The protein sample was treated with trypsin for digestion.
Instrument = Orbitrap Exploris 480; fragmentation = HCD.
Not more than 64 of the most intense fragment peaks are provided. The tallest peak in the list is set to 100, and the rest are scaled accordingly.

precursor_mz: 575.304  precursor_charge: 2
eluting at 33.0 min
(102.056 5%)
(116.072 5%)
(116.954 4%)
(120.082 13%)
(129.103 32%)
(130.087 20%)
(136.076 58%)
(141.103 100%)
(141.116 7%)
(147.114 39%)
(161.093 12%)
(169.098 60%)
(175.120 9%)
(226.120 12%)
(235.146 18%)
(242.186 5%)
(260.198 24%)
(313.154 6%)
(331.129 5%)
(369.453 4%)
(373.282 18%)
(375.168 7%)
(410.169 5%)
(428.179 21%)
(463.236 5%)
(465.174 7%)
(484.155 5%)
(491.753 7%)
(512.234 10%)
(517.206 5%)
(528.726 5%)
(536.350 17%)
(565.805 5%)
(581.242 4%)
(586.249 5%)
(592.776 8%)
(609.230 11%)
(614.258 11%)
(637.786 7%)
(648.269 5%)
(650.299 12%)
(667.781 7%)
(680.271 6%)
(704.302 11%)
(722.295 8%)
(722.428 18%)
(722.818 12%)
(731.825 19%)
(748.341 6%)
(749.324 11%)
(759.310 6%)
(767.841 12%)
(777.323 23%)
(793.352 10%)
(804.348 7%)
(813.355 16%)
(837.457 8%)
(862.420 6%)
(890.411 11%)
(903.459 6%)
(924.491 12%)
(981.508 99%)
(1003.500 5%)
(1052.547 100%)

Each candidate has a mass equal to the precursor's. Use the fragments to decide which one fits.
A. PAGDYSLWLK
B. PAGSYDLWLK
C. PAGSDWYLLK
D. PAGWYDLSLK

Best fit: C
Matching the b and y ions to the spectrum gives 9 for A, 11 for B, 17 for C and 9 for D.

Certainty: confident, 99%
Annotated peaks:
129.103	y1-18
130.087	y1-17
136.076	Imm-Y
141.103	a2
147.114	y1
169.098	b2
226.120	b3
242.186	y2-18
260.198	y2
313.154	b4
331.129	int. AGSD
373.282	y3
410.169	b5-18
428.179	b5
463.236	int. WYL
536.350	y4
614.258	b6
722.428	y5
759.310	b7-18
777.323	b7
837.457	y6
890.411	b8
924.491	y7
981.508	y8
1003.500	b9
1052.547	y9